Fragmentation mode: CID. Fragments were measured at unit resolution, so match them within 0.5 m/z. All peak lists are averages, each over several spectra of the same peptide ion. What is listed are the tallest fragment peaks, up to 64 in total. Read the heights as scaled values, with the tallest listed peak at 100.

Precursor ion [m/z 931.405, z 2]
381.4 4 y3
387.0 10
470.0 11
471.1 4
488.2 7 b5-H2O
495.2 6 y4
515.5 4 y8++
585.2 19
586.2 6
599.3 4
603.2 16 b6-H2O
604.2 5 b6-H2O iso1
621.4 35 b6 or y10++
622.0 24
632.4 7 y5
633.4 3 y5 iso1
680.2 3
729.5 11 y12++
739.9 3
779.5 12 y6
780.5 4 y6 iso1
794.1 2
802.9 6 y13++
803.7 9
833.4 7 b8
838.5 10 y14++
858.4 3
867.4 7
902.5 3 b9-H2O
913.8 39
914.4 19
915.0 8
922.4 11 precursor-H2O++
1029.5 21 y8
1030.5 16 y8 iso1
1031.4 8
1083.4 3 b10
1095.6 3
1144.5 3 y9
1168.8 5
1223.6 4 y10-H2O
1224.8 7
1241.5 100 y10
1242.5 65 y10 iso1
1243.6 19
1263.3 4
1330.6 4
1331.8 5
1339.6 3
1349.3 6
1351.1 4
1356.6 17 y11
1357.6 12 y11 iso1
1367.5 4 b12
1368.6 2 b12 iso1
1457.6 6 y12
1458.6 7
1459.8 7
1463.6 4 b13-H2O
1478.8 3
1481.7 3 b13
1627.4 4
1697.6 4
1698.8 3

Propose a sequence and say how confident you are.
EGAFTDPDSYFHNYAK
Est. probability: 0.99

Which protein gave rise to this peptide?
Pantothenate kinase (coaA, P0A6I3), residues 249 to 264.

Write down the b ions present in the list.
b8, b10, b12 and b13.

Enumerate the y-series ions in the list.
y3, y4, y5, y6, y8, y9, y10, y11, y12, y13 and y14.

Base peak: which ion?
The ion y10 gives the peak at m/z 1241.5; it corresponds to the last 10 residues (PDSYFHNYAK), charge 1+.